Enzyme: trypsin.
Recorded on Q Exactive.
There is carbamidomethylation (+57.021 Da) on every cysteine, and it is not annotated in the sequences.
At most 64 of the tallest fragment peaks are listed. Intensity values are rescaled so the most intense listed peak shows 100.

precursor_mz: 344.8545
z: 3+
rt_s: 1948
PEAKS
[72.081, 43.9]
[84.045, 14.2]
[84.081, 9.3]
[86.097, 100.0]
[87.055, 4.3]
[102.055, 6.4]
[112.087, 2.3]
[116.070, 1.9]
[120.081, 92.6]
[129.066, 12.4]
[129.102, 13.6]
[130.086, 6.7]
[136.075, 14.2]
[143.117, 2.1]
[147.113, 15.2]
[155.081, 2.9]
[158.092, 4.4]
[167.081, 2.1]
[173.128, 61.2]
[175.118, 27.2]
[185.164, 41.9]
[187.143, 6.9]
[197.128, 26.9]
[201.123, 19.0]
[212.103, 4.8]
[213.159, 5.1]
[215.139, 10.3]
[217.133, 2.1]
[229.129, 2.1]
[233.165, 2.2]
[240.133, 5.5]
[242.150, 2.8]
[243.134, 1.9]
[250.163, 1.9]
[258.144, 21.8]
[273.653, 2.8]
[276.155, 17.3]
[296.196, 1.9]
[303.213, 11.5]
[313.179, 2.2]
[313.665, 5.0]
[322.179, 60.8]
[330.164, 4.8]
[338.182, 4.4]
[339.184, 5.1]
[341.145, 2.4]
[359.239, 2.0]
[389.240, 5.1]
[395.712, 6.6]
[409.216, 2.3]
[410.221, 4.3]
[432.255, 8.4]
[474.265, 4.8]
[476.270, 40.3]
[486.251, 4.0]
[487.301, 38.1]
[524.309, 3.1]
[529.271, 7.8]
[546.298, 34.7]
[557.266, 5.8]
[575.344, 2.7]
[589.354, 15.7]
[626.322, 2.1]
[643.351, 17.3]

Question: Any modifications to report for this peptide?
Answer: The answer is no.

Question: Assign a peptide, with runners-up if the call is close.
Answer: EIFPNEKR
Match confidence: 99%

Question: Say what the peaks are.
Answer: 84.045 -> immonium E-H2O, 84.081 -> immonium K-NH3, 86.097 -> immonium L/I, 87.055 -> immonium N, 102.055 -> a1, 112.087 -> immonium R-NH3, 120.081 -> immonium F, 158.092 -> y1-NH3, 175.118 -> y1, 212.103 -> PN internal, 215.139 -> a2, 240.133 -> EK-H2O internal, 243.134 -> b2, 258.144 -> EK internal, 273.653 -> y4++, 303.213 -> y2, 313.665 -> y5-NH3++, 322.179 -> y5++, 341.145 -> PNE internal, 395.712 -> y6++, 432.255 -> y3, 529.271 -> y4-NH3, 546.298 -> y4, 626.322 -> y5-NH3, 643.351 -> y5